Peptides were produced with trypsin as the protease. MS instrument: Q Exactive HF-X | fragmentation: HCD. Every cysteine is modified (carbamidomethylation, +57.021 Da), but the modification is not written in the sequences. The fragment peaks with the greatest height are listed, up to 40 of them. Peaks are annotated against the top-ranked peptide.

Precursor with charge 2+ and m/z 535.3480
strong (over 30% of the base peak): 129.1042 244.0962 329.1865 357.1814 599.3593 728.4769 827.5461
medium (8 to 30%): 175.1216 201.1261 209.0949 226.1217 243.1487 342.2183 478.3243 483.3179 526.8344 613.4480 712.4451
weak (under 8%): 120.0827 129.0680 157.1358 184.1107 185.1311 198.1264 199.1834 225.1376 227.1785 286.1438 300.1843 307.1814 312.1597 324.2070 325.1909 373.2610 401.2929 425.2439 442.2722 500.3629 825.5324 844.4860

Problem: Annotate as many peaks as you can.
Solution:
175.12: y1 +R
401.29: y3 +IL
500.36: y4 +V
613.45: y5 +L
728.48: y6 +D
827.55: y7 +V
478.32: y8^2 +K
243.15: b2 +NK
342.22: b3 +V
225.14: b2-18
226.12: b2-17
324.21: b3-18
325.19: b3-17
526.83: precursor-17^2

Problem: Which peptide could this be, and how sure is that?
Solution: {"NKVDLVILR": "99%"}